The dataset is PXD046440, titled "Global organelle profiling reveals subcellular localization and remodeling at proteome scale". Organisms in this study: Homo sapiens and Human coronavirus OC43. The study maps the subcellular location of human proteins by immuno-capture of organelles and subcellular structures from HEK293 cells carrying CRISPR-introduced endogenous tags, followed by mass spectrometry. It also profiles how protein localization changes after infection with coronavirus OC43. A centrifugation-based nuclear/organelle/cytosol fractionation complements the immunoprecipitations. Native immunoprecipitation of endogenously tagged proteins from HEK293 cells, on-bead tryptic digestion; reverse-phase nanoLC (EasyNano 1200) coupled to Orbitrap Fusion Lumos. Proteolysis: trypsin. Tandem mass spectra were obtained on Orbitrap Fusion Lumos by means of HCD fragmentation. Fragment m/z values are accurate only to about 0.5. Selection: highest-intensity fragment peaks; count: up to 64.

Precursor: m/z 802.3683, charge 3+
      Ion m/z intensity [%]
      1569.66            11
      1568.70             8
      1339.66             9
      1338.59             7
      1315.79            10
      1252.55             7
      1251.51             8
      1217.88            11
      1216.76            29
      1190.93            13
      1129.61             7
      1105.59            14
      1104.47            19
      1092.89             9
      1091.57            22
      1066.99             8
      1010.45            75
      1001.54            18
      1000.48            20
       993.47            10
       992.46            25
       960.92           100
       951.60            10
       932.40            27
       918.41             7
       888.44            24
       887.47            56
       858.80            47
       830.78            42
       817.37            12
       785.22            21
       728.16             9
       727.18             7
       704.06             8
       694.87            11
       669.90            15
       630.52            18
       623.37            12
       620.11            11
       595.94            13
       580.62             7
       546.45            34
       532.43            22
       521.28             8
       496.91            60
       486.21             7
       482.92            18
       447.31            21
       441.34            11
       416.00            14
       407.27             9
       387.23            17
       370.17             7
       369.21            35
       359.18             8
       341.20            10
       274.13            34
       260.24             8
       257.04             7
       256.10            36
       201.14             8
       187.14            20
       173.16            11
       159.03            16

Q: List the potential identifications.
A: DASIVGFFDDSFSEAH(cam)SEFLK
Certainty: highly likely

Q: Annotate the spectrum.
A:
m/z 960.92: y16^2
m/z 1010.45: y17^2
m/z 858.80: y14^2
m/z 256.10: b3-H2O
m/z 369.21: b4-H2O
m/z 274.13: b3
m/z 932.40: y15^2
m/z 888.44: y7
m/z 785.22: y13^2
m/z 187.14: b2
m/z 1104.47: y9
m/z 387.23: b4
m/z 159.03: a2
m/z 669.90: y11^2
m/z 1105.59: y9+i
m/z 623.37: y5
m/z 817.37: y6
m/z 694.87: b13^2
m/z 951.60: y16-H2O^2
m/z 407.27: y3
m/z 359.18: a4
m/z 1066.99: y18^2
m/z 1568.70: y13
m/z 260.24: y2
m/z 1251.51: y10
m/z 486.21: b5
m/z 1338.59: y11
m/z 1252.55: y10+i
m/z 370.17: b4-H2O+i
m/z 727.18: y12^2

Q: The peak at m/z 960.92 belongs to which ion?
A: m/z 960.92 = y16^2; the last 16 residues (GFFDDSFSEAHSEFLK), charge 2+.

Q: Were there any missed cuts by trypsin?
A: Zero missed sites.

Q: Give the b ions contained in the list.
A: b2, b3, b4, b5 and b13.